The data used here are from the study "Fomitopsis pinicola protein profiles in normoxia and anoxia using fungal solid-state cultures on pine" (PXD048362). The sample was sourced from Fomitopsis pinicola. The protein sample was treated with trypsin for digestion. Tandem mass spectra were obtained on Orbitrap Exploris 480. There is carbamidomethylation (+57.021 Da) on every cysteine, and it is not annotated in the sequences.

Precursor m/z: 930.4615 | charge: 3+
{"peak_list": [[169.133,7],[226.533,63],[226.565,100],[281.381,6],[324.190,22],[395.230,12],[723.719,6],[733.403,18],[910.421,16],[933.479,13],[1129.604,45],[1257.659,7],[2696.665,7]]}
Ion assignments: 324.19 b3+; 395.23 b4+; 733.40 y6+; 910.42 b9+; 933.48 y8+; 1129.60 y10+; 1257.66 y12+
Putative peptide: (-17.03)-QVIASQDNAVYTTSAGAPVAEPYAVQR, high, 90%
Modifications: cyclisation to pyroglutamate on the N-terminus; Molecular formula: C122H189N33O42; Calculated mass: 2788.3668 Da; Precursor error: -1.5 ppm; Matched intensity: 41%; Cleavages seen: 7 of 26; From protein: Catalase (FOMPIDRAFT_1147363, S8E811); Precursor neutral mass: 2788.363 Da